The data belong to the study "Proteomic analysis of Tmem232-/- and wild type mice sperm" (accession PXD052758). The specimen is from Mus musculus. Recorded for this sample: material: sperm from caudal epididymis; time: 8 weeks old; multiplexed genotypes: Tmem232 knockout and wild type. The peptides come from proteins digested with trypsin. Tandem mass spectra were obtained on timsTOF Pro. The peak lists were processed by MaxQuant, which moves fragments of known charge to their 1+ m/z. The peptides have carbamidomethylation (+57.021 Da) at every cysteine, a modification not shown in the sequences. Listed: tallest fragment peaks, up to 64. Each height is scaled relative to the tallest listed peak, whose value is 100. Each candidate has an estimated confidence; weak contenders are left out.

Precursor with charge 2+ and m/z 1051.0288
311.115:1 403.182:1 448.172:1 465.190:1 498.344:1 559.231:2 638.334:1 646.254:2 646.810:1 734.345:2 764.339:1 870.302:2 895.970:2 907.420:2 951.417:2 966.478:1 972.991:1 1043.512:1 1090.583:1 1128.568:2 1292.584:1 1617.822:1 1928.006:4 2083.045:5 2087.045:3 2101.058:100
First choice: [Acetyl]-MHHQSVLHSGYFHPLLR (90%)
Monoisotopic mass: 2100.0476 Da | Mass error: -2.2 ppm | Bond coverage: 5 of 16 | Protein: Delta-aminolevulinic acid dehydratase (Alad, P10518) | Protein positions: 1-17 | Neutral mass: 2100.043 Da | Order not shown by the fragments: Q4-H13, P14-L15, L16-R17
Peaks accounted for: 311.115 [b2] | 448.172 [b3] | 498.344 [y4] | 895.970 [y15^2+] | 907.420 [b15^2+] | 1928.006 [y16]